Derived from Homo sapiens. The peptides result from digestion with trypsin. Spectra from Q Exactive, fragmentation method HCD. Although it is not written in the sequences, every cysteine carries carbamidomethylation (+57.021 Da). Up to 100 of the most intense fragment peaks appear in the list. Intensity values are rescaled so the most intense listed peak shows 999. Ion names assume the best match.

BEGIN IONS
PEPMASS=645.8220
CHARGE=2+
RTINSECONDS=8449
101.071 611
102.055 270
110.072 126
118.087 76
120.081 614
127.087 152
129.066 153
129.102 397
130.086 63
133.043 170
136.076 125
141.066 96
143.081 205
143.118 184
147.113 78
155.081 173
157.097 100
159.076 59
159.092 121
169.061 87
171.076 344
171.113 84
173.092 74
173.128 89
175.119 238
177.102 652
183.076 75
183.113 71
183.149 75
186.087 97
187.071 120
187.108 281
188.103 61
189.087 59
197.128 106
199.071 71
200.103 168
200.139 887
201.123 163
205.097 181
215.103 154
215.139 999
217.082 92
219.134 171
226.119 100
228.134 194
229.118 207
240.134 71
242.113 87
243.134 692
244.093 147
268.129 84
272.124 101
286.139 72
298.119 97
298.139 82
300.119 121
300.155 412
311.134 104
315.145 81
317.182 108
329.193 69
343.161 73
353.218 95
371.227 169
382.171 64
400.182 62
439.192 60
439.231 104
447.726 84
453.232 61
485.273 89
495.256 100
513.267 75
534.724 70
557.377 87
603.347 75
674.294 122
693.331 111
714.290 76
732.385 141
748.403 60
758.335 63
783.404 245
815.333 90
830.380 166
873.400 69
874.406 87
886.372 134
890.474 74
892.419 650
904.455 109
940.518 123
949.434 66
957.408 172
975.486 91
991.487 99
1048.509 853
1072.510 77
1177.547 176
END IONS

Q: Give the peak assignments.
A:
m/z 118.087: y1 +V
m/z 219.134: y2 +T
m/z 603.347: y5 +RLD
m/z 732.385: y6 +E
m/z 892.419: y7 +C
m/z 991.487: y8 +V
m/z 1048.509: y9 +G
m/z 1177.547: y10 +E
m/z 243.134: b2 +LE
m/z 300.155: b3 +G
m/z 1072.510: b9
m/z 201.123: y2-H2O
m/z 874.406: y7-H2O
m/z 215.139: a2
m/z 268.129: internal-EGV-H2O
m/z 286.139: internal-EGV
m/z 102.055: immonium E
m/z 133.043: immonium C(cam)

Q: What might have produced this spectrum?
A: {"LEGVCERLDTV": "high"}